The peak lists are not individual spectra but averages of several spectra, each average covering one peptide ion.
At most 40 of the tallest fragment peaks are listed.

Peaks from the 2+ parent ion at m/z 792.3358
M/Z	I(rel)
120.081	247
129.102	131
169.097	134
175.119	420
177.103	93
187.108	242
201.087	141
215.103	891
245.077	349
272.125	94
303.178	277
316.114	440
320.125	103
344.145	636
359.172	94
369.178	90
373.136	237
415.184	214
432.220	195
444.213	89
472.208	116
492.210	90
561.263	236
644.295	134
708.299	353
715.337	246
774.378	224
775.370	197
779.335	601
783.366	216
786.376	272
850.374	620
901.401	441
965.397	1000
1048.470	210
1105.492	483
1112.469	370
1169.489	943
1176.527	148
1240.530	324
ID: VDEAGFDAAM(ox)EEQR (almost certain, 99%)
Monoisotopic mass: 1582.6570 Da
What each peak is: 120.081 -> F immonium | 175.119 -> y(1) | 187.108 -> a(2) | 201.087 -> int. EA | 215.103 -> b(2) | 245.077 -> int. DE | 303.178 -> y(2) | 316.114 -> int. DEA | 320.125 -> int. GFD | 344.145 -> b(3) | 373.136 -> int. DEAG | 415.184 -> b(4) | 432.220 -> y(3) | 444.213 -> a(5) | 472.208 -> b(5) | 561.263 -> y(4) | 644.295 -> y(5)-CH4SO | 708.299 -> y(5) | 715.337 -> y(6)-CH4SO | 779.335 -> y(6) | 786.376 -> y(7)-CH4SO | 850.374 -> y(7) | 901.401 -> y(8)-CH4SO | 965.397 -> y(8) | 1048.470 -> y(9)-CH4SO | 1105.492 -> y(10)-CH4SO | 1112.469 -> y(9) | 1169.489 -> y(10) | 1176.527 -> y(11)-CH4SO | 1240.530 -> y(11)

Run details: Species: Escherichia coli. Fragmented by HCD.